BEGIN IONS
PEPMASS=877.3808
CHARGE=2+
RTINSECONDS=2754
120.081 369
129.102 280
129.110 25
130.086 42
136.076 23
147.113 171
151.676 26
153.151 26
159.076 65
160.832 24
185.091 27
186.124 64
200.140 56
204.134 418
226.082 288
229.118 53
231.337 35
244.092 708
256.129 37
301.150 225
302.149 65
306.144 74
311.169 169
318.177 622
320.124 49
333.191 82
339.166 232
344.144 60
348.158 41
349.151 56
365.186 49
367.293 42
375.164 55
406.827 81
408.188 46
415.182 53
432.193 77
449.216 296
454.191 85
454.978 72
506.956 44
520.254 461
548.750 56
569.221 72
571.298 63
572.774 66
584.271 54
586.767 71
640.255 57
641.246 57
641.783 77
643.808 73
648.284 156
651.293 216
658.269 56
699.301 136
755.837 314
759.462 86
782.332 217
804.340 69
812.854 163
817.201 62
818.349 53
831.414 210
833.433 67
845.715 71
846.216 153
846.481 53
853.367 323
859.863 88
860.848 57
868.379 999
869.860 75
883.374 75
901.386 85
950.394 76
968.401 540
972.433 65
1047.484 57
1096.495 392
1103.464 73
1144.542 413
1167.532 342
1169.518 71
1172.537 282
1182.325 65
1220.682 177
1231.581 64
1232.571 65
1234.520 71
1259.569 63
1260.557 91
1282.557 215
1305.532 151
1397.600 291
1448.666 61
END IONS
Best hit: ENIDDAKDAMMAMNGK
Conf.: 0.99
Formula: C69H116N20O27S3
Precursor error: -0.6 ppm
Explained intensity: 68%
Stretches of unproven order: none
Peak annotations: [(129.102, "y1-H2O"), (130.086, "y1-NH3"), (147.113, "y1"), (186.124, "y2-H2O"), (200.140, "int AK"), (204.134, "y2"), (226.082, "b2-H2O"), (229.118, "int ID"), (244.092, "b2"), (301.150, "y3-NH3"), (318.177, "y3"), (339.166, "b3-H2O"), (344.144, "int IDD"), (415.182, "int IDDA"), (432.193, "y4-NH3"), (449.216, "y4"), (454.191, "b4-H2O"), (520.254, "y5"), (548.750, "y10 2+"), (569.221, "b5-H2O"), (584.271, "y11 2+"), (640.255, "b6-H2O"), (641.246, "b6-NH3"), (641.783, "y12 2+"), (651.293, "y6"), (658.269, "b6"), (699.301, "y13 2+"), (755.837, "y14 2+"), (782.332, "y7"), (804.340, "b15 2+"), (812.854, "y15 2+"), (853.367, "y8"), (868.379, "p-H2O 2+"), (883.374, "b8-H2O"), (901.386, "b8"), (950.394, "y9-H2O"), (968.401, "y9"), (972.433, "b9"), (1096.495, "y10"), (1103.464, "b10"), (1167.532, "y11"), (1234.520, "b11"), (1282.557, "y12"), (1305.532, "b12"), (1397.600, "y13")]

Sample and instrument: This sample is of Homo sapiens origin. Fragmentation type: HCD.